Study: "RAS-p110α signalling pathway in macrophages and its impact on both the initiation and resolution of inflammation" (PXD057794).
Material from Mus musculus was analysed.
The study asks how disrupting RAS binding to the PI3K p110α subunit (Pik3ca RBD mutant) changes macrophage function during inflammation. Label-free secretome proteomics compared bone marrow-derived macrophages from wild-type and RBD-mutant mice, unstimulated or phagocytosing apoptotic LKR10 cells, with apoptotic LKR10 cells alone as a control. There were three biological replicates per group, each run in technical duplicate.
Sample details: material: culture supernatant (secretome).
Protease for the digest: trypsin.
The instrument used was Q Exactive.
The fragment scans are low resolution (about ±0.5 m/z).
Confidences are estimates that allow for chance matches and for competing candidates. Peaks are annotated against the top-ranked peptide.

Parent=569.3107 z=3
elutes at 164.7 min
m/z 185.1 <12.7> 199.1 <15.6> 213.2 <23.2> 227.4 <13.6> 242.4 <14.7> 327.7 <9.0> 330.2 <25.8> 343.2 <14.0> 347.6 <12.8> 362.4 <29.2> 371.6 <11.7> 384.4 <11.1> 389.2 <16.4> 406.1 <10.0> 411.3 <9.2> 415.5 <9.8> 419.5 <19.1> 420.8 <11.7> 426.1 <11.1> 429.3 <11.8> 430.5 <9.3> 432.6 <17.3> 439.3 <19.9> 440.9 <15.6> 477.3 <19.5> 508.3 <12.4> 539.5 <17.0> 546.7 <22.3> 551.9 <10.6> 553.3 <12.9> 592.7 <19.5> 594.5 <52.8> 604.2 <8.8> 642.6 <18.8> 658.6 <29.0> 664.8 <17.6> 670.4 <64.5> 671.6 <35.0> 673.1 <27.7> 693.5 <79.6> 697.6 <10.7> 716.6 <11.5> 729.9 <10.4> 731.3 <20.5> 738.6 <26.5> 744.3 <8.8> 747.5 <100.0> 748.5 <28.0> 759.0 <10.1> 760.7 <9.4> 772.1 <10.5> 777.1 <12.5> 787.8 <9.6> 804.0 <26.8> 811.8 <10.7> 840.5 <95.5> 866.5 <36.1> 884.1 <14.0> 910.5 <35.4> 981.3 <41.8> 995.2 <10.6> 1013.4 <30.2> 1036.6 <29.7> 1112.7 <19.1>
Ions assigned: 185.1 a2, 213.2 b2, 362.4 y3, 384.4 b7^2+, 411.3 b4-H2O, 420.8 y7^2+, 429.3 b4, 594.5 y5, 670.4 b6, 671.6 b6 iso1, 673.1 b12^2+, 693.5 y6, 716.6 b13^2+, 747.5 y13^2+, 804.0 y14^2+, 840.5 y7, 866.5 b8, 1013.4 b9, 1036.6 y9, 1112.7 b10
Candidate: VITDQIPVFVTMSQK
Certainty: 99%
Calculated mass: 1704.9120 Da; Precursor error: -1.0 ppm; Source protein: Transmembrane glycoprotein NMB (Gpnmb, Q99P91); Position in protein: 231-245; Protein's organism: Mus musculus; Measured neutral mass: 1704.910 Da; Order not fixed by the main ion series: T3-D4, Q5-I6, T11-M12, Q14-K15